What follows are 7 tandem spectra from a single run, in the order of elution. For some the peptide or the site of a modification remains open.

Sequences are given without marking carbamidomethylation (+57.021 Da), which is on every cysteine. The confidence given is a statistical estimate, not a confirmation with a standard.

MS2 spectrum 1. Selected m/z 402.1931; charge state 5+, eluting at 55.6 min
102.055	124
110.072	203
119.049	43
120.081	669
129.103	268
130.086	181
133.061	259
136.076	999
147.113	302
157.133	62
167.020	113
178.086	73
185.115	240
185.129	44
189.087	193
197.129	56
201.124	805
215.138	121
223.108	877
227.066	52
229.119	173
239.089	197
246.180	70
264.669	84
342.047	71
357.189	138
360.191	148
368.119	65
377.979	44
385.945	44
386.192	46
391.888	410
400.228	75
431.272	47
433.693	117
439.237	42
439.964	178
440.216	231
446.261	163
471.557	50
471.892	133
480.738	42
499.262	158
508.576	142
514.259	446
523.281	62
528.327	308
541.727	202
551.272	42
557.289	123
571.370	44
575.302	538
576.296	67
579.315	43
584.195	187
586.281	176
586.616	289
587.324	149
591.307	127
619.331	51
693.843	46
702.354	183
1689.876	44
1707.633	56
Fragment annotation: 147.113 [y1+], 431.272 [y3+], 528.327 [y4+], 264.669 [y4++], 587.324 [y9++], 391.888 [y9+++], 702.354 [y11++], 514.259 [y12+++], 586.281 [y14+++], 129.103 [y1-H2O+], 130.086 [y1-NH3+], 693.843 [y11-NH3++], 223.108 [a2+], 368.119 [internal HDD], 499.262 [internal ERVN], 102.055 [imm(E)], 110.072 [imm(H)], 120.081 [imm(F)], 136.076 [imm(Y)], 586.616 [y14+++ isotope]
Top hit: SYSEHDDERVNFPQRK
Match confidence: high, 90%
Next best: none

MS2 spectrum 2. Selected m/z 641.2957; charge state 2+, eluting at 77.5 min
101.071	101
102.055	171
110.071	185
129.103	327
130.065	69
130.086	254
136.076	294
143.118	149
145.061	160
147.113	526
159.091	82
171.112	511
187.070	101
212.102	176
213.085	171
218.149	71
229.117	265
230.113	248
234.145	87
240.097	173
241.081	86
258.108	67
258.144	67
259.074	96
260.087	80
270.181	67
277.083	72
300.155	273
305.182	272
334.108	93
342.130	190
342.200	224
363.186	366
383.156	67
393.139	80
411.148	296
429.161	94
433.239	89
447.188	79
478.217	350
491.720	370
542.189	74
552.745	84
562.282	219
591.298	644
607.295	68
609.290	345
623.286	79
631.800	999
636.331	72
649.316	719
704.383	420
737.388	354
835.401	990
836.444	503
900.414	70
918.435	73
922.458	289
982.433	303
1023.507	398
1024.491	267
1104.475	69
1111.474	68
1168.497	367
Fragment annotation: 147.113 [y1+], 363.186 [y3+], 478.217 [y4+], 591.298 [y5+], 704.383 [y6+], 922.458 [y8+], 1023.507 [y9+], 258.108 [b2+], 918.435 [b8+], 129.103 [y1-H2O+], 130.086 [y1-NH3+], 258.144 [y2-H2O+], 240.097 [b2-H2O+], 241.081 [b2-NH3+], 342.130 [b3-NH3+], 429.161 [b4-NH3+], 900.414 [b8-H2O+], 101.071 [a1+], 230.113 [a2+], 631.800 [parent-H2O++], 342.200 [internal ILD], 102.055 [imm(E)]
Top hit: QETSMILDSEK isolated at M+1
Match confidence: moderate, 80%
Next best: Q(+0.98)ETSMILDSEK, very low, 10%
Deamidation and a 13C precursor both add about 1 Da.
Likely co-fragmented peptide: LGEM(+15.99)WSEQSAK, charge 2, m/z 641.29; its peaks: 171.112 [b2+], 218.149 [y2+], 300.155 [b3+], 305.182 [y3+], 433.239 [y4+], 447.188 [b4+], 562.282 [y5+], 649.316 [y6+], 982.433 [y8+], 1111.474 [y9+], 1168.497 [y10+]

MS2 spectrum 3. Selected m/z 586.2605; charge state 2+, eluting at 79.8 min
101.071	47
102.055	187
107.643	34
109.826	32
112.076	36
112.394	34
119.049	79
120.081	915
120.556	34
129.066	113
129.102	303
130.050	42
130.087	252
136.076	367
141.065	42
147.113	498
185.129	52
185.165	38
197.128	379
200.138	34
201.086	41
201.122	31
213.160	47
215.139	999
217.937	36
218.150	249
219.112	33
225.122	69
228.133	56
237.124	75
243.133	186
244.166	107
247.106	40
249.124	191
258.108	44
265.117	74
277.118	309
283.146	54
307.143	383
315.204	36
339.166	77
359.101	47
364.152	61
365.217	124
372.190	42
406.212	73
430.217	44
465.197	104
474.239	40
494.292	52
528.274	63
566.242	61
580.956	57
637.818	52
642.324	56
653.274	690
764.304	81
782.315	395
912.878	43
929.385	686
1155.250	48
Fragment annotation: 147.113 [y1+], 307.143 [y2+], 406.212 [y3+], 566.242 [y4+], 653.274 [y5+], 782.315 [y6+], 929.385 [y7+], 465.197 [y7++], 243.133 [b2+], 129.102 [y1-H2O+], 130.087 [y1-NH3+], 764.304 [y6-H2O+], 225.122 [b2-H2O+], 372.190 [b3-H2O+], 102.055 [a1+], 215.139 [a2+], 249.124 [internal FE-CO], 277.118 [internal FE], 364.152 [internal FES], 120.081 [imm(F)]
Top hit: EIFESCVCK
Match confidence: very high, 99%
Next best: none

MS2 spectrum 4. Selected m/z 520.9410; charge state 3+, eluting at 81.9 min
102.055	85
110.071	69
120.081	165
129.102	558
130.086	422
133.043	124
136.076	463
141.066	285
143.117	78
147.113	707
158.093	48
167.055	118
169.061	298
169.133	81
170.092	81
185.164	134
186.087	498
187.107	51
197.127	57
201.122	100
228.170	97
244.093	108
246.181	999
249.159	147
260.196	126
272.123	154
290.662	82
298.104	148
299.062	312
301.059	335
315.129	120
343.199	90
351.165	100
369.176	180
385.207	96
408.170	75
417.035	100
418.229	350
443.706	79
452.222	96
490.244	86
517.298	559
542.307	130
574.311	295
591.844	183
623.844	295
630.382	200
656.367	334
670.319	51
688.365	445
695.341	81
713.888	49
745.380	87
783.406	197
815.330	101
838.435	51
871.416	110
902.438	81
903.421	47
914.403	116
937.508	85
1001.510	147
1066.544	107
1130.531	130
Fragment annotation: 147.113 [y1+], 246.181 [y2+], 418.229 [y4+], 517.298 [y5+], 630.382 [y6+], 574.311 [y10++], 623.844 [y11++], 688.365 [y12++], 745.380 [y13++], 186.087 [b2+], 315.129 [b3+], 129.102 [y1-H2O+], 130.086 [y1-NH3+], 228.170 [y2-H2O+], 343.199 [y3-H2O+], 542.307 [y10-CH4SO++], 591.844 [y11-CH4SO++], 656.367 [y12-CH4SO++], 169.061 [b2-NH3+], 298.104 [b3-NH3+], 815.330 [b7-NH3+], 408.170 [b7-NH3++], 914.403 [b8-NH3+], 158.093 [a2+], 244.093 [internal NE], 272.123 [internal VGD], 385.207 [internal LVGD], 102.055 [imm(E)]
Top hit: ANEVDRM(+15.99)VLVGDVK
Match confidence: very high, 99%
Next best: none

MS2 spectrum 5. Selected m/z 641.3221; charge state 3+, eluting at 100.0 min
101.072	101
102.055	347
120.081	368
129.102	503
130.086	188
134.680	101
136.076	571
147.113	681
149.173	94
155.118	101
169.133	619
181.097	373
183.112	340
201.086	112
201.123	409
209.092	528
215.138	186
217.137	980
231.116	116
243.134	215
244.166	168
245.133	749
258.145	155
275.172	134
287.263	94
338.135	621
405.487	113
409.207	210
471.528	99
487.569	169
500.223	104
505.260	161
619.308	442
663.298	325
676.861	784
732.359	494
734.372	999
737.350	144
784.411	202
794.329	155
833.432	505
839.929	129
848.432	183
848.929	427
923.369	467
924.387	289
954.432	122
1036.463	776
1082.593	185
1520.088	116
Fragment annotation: 147.113 [y1+], 275.172 [y2+], 505.260 [y4+], 619.308 [y5+], 833.432 [y7+], 676.861 [y11++], 734.372 [y12++], 848.432 [y14++], 129.102 [y1-H2O+], 130.086 [y1-NH3+], 258.145 [y2-NH3+], 839.929 [y14-NH3++], 209.092 [b2-H2O+], 338.135 [b3-H2O+], 102.055 [a1+], 101.072 [imm(Q)], 136.076 [imm(Y)]
Top hit: EPEVDYRTVTINTEQK
Match confidence: very high, 99%
Next best: none

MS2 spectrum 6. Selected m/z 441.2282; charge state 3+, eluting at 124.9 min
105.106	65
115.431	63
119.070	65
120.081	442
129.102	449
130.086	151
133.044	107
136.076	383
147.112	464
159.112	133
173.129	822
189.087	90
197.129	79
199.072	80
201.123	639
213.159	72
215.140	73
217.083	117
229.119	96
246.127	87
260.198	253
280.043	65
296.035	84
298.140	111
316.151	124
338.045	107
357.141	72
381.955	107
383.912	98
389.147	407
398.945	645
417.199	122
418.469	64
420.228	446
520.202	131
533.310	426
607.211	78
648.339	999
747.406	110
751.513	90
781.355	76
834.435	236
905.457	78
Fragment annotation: 147.112 [y1+], 260.198 [y2+], 420.228 [y3+], 533.310 [y4+], 648.339 [y5+], 747.406 [y6+], 834.435 [y7+], 201.123 [b2+], 316.151 [b3+], 417.199 [b4+], 129.102 [y1-H2O+], 130.086 [y1-NH3+], 298.140 [b3-H2O+], 173.129 [a2+], 189.087 [internal DT-CO], 199.072 [internal DT-H2O], 217.083 [internal DT], 229.119 [internal LD], 389.147 [internal DLC], 133.044 [imm(C(cam))]
Top hit: SLDTASVDLCIK
Match confidence: very high, 99%
Next best: none

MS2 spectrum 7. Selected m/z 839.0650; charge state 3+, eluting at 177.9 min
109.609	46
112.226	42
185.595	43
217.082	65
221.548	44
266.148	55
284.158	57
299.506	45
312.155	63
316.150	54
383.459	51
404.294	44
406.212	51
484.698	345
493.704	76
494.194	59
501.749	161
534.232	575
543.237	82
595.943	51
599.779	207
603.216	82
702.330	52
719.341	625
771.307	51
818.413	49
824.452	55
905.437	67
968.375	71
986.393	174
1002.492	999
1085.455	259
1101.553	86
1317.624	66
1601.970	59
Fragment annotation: 406.212 [y4+], 719.341 [y7+], 818.413 [y8+], 905.437 [y9+], 1002.492 [y10+], 501.749 [y10++], 1101.553 [y11+], 1317.624 [y13+], 603.216 [b6+], 771.307 [b8+], 986.393 [b10+], 1085.455 [b11+], 968.375 [b10-H2O+], 217.082 [internal SE], 266.148 [internal VPS-H2O], 284.158 [internal VPS], 316.150 [internal SEV]
Top hit: PGSNCSPAQSVLSEVPSVPTN(+0.98)GMAK
Match confidence: high, 90%
Next best: none

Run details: Species: Homo sapiens. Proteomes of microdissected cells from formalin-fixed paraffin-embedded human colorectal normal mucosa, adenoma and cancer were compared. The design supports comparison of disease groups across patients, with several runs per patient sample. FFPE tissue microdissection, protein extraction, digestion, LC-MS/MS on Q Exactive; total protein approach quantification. Conditions of this sample: material: colorectal tissue, microdissected cells (FFPE); clinical group: cancer. Enzyme: trypsin. Fragmentation: HCD.